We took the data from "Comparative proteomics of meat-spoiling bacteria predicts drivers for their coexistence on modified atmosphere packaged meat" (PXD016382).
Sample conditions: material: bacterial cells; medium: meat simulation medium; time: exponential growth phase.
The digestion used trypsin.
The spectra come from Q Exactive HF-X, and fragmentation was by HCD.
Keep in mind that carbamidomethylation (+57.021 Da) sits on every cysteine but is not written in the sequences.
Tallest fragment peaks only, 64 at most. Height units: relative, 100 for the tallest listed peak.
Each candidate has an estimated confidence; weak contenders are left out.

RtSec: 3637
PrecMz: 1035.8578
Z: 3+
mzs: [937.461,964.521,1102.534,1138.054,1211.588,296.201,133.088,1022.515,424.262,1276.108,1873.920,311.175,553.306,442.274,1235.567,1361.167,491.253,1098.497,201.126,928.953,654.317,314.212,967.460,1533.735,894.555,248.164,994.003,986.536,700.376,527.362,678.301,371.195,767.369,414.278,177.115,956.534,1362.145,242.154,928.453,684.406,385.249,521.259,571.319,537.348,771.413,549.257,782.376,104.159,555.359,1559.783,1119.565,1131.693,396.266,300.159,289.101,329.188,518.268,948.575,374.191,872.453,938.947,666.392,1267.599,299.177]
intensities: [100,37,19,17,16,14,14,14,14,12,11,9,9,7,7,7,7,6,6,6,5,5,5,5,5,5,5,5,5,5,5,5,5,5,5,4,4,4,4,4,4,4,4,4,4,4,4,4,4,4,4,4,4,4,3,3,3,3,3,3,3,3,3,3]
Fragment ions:
ion	m/z
y2	248.164
y5	491.253
y6	654.317
y8	782.376
y10	967.460
y11	1098.497
y12	1235.567
y16	1533.735
y16^2	767.369
y20	1873.920
y20^2	937.461
y21^2	994.003
y22^2	1022.515
y23^2	1102.534
y24^2	1138.054
y25^2	1211.588
y26^2	1276.108
y28^2	1361.167
b2	201.126
b3	314.212
b4	385.249
b5	442.274
b6	555.359
b7	684.406
b11	1119.565
y20-H2O^2	928.453
y20-NH3^2	928.953
y26-NH3^2	1267.599
b3-H2O	296.201
b5-H2O	424.262
b6-H2O	537.348
b7-H2O	666.392
a5	414.278
a6	527.362
LAG internal	242.154
ACG internal	289.101
GGAL internal	299.177
GLE internal	300.159
SLAG internal	329.188
AGLE internal	371.195
Hits:
* LSLAGLEFACGIPGSVGGALHMNAGAYGGETK | 99%
Monoisotopic mass: 3104.5059 Da; Bonds covered: 19 of 31; Protein: UDP-N-acetylenolpyruvoylglucosamine reductase (murB, A0A2X0PYL0); Location: 116-147; Measured neutral mass: 3104.552 Da